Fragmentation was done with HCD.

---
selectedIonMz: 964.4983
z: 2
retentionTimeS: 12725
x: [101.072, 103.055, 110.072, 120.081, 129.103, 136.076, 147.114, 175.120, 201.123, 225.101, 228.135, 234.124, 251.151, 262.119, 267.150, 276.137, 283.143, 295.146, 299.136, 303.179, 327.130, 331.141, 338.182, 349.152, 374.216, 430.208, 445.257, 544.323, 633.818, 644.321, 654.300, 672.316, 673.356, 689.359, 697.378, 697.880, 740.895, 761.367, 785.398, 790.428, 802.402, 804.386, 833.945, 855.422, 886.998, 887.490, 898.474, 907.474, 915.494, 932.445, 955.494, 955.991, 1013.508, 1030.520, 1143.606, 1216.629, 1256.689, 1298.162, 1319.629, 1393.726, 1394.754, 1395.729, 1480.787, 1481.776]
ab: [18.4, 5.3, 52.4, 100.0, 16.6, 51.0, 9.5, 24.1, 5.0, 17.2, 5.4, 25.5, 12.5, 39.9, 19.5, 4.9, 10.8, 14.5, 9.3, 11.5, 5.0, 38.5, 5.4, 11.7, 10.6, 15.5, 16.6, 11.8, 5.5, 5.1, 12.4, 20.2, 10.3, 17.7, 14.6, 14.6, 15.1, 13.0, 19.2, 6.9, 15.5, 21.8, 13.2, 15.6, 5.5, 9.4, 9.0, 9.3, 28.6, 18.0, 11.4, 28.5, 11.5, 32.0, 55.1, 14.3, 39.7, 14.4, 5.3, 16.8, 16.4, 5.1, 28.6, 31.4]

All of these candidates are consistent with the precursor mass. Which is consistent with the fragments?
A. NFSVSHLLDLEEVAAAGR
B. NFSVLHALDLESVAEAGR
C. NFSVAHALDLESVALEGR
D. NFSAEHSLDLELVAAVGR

Pick A, NFSVSHLLDLEEVAAAGR.

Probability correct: 99%
Assignments: 110.072 imm H, 120.081 imm F, 175.120 y1, 225.101 internal SH, 234.124 a2, 251.151 internal HL, 262.119 b2, 303.179 y3, 331.141 b3-H2O, 338.182 internal SHL, 349.152 b3, 374.216 y4, 430.208 b4-H2O, 445.257 y5, 544.323 y6, 644.321 a6, 654.300 b6-H2O, 672.316 b6, 697.378 y13²⁺, 697.880 y13²⁺+i, 740.895 y14²⁺, 785.398 b7, 790.428 y15²⁺, 802.402 y8, 833.945 y16²⁺, 898.474 b8, 907.474 y17²⁺, 915.494 y9, 955.494 prec-H2O²⁺, 955.991 prec-NH3²⁺, 1013.508 b9, 1030.520 y10, 1143.606 y11, 1256.689 y12, 1480.787 y14